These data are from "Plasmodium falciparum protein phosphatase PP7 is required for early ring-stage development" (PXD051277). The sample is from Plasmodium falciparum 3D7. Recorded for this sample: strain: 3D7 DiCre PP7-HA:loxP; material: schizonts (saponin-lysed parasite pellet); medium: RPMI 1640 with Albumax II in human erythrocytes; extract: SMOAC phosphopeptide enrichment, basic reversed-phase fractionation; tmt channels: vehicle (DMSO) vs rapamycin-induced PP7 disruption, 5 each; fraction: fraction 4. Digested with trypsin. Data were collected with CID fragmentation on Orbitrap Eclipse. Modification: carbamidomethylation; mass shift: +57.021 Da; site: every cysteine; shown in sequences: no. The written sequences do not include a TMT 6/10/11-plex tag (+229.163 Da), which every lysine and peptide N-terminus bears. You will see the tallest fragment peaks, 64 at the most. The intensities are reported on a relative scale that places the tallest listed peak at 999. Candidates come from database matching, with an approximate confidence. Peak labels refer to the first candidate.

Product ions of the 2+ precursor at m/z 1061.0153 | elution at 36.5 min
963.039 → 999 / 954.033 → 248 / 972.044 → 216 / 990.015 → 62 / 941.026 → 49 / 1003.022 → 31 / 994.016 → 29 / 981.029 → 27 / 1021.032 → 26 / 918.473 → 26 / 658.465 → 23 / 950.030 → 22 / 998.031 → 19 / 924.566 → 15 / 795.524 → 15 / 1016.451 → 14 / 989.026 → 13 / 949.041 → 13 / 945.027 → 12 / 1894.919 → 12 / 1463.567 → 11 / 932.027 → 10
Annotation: y6 (1016.451) | y9 (1463.567) | b2 (658.465) | b3 (795.524) | b4 (924.566) | y6-H3PO4 (918.473)
Proposed peptide: AKHET(+79.97)S(+79.97)EENTK (possible); AKHET(+79.97)SEENT(+79.97)K (unlikely)
Source protein: Eukaryotic translation initiation factor 3 subunit A (PF3D7_1212700, Q8I5S6)
Taxon: Plasmodium falciparum
Observed mass: 2120.016 Da